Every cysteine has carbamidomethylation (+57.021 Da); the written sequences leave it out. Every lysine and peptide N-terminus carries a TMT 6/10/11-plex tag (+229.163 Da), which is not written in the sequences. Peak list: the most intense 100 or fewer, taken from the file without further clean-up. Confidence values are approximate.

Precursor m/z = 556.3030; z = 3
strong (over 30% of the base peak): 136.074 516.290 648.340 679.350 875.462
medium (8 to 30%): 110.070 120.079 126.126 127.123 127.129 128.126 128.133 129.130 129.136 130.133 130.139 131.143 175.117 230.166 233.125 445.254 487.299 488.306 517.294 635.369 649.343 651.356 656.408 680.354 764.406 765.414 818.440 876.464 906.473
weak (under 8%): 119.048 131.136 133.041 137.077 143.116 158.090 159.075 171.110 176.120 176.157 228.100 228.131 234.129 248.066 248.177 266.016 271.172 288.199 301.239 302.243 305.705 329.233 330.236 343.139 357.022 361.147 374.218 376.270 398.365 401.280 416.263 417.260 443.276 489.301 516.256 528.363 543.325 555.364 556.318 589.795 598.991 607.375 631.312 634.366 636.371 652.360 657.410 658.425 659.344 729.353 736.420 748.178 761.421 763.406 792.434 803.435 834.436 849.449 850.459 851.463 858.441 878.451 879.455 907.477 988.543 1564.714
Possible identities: {"SGAAYIGGICSLLR": 0.99}
Modified residues: only the fixed ones
Elemental formula: C70[13C]4H124N19[15N]O21S
Monoisotopic mass: 1665.9075 Da
Mass error: -12.2 ppm
Intensity explained: 71%
Protein match: Disintegrin and metalloproteinase domain-containing protein 22 (Adam22, Q9R1V6)
Position in protein: 338-351
Organism: Mus musculus
Observed mass: 1665.887 Da
Fragment annotation: 175.117 y1, 288.199 y2, 401.280 y3, 648.340 y5, 761.421 y6, 818.440 y7, 875.462 y8, 988.543 y9, 374.218 b2, 445.254 b3, 516.290 b4, 679.350 b5, 792.434 b6, 849.449 b7, 906.473 b8, 158.090 y1-NH3, 271.172 y2-NH3, 631.312 y5-NH3, 858.441 y8-NH3, 417.260 a3, 651.356 a5, 143.116 internal-IG-CO, 171.110 internal-IG, 228.131 internal-IGG, 248.066 internal-CS, 343.139 internal-ICS-H2O, 361.147 internal-ICS, 133.041 imm C(cam), 136.074 imm Y, 230.166 cleaved tag, 126.126 reporter ion, 127.123 reporter ion, 127.129 reporter ion, 128.126 reporter ion, 128.133 reporter ion, 129.130 reporter ion, 129.136 reporter ion, 130.133 reporter ion, 130.139 reporter ion, 131.136 reporter ion, 131.143 reporter ion, 137.077 imm Y isotope, 176.120 y1 isotope, 517.294 b4 isotope, 649.343 y5 isotope, 652.360 a5 isotope, 680.354 b5 isotope, 850.459 b7 isotope, 876.464 y8 isotope, 907.477 b8 isotope

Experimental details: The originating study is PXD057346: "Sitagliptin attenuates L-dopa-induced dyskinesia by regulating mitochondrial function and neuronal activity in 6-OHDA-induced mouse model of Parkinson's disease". The biological source of the sample is Mus musculus. Recorded for this sample: run type: fraction series; material: striatum; mixed conditions: vehicle + L-dopa and sitagliptin + L-dopa; fraction: fraction 03. Digestion protease: trypsin. Which instrument and fragmentation? Orbitrap Exploris 240 and HCD.